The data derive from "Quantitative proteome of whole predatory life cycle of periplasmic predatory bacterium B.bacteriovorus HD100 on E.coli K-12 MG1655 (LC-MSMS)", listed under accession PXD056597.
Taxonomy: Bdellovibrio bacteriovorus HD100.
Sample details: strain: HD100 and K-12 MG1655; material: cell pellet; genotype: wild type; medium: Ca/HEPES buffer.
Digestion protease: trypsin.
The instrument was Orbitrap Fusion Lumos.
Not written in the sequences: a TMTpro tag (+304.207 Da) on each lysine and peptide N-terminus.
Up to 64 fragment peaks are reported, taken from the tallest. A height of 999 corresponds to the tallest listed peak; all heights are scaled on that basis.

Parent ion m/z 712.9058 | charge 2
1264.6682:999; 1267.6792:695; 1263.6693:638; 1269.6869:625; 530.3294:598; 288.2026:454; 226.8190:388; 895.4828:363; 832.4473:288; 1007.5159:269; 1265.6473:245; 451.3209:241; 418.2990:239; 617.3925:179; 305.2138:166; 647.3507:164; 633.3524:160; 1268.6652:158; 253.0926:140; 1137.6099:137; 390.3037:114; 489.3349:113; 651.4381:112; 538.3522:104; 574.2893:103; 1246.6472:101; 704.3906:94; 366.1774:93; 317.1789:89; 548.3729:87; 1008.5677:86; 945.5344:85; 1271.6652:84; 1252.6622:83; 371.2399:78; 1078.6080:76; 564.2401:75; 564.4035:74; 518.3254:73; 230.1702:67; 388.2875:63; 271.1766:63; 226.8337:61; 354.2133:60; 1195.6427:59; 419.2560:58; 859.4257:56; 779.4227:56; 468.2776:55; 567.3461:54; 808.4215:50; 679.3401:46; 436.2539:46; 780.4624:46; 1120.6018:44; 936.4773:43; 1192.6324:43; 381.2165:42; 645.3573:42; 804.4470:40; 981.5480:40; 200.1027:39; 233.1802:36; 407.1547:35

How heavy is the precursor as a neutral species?
1423.797 Da, found by subtracting 1.00728 from the m/z and multiplying the difference by 2.

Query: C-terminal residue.
Residue: arginine (R).

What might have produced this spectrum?
IAQYDLELR [99%]

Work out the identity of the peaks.
y2: 288.2026
y4: 530.3294
y5: 645.3573
y6: 808.4215
y7: 936.4773
y8: 1007.5159
b1: 418.2990
b2: 489.3349
b3: 617.3925
b4: 780.4624
b5: 895.4828
b6: 1008.5677
b7: 1137.6099
y2-NH3: 271.1766
a1: 390.3037
p-NH3 2+: 704.3906
internal QYD: 407.1547
whole tag: 305.2138
Looks chimeric with: NVDAQLLPSNESLK/3 at m/z 712.74, with y1 451.3209, b2 518.3254, y2 564.4035, b3 633.3524, y3 651.4381, b5 832.4473, b6 945.5344, y6 981.5480, y7 1078.6080